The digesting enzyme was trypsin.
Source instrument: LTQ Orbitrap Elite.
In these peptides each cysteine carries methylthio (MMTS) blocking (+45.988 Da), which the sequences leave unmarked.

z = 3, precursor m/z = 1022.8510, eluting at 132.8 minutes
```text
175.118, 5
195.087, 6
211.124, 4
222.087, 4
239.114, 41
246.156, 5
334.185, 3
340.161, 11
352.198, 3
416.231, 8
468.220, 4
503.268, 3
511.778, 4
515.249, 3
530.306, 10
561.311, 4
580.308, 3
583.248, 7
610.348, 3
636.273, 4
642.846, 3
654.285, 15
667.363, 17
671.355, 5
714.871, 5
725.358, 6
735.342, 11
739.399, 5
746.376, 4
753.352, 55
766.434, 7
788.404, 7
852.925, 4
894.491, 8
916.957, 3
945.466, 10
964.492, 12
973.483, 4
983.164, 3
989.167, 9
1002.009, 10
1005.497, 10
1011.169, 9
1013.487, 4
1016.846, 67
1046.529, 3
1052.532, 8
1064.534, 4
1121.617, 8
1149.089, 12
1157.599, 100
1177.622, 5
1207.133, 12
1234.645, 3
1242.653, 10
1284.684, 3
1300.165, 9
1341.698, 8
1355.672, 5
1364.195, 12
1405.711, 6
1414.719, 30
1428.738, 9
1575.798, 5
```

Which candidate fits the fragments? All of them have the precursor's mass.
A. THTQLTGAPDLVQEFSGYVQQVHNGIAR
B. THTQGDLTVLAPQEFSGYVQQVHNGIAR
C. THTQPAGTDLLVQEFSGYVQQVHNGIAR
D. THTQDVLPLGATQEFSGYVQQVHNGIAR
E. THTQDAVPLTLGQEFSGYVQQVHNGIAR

E, sequence THTQDAVPLTLGQEFSGYVQQVHNGIAR.

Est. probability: 99%
What each peak is: y21++ = 1157.599 | p-H2O+++ = 1016.846 | b7 = 753.352 | b2 = 239.114 | y26++ = 1414.719 | y6 = 667.363 | b6 = 654.285 | y21-NH3++ = 1149.089 | y22++ = 1207.133 | y25++ = 1364.195 | b3 = 340.161 | b7-H2O = 735.342 | y17++ = 945.466 | y23++ = 1242.653 | y18++ = 1002.009 | y5 = 530.306 | y24++ = 1300.165 | y27+++ = 989.167 | y13 = 1428.738 | y19++ = 1052.532 | y10 = 1121.617 | y12 = 1341.698 | y8 = 894.491 | y7 = 766.434 | b5 = 583.248 | y14++ = 788.404 | y26-H2O++ = 1405.711 | a7 = 725.358 | y12++ = 671.355 | y14 = 1575.798 | y2 = 246.156 | y25-NH3++ = 1355.672 | y13++ = 714.871 | b11 = 1177.622 | y1 = 175.118 | b14++ = 746.376 | y10++ = 561.311 | y15++ = 852.925 | b4 = 468.220 | b10 = 1064.534 | y9++ = 511.778 | b6-H2O = 636.273 | y11 = 1284.684 | y6++ = 334.185 | b11-H2O++ = 580.308 | y11++ = 642.846 | b12 = 1234.645 | b10-H2O = 1046.529 | y9-NH3++ = 503.268 | y16++ = 916.957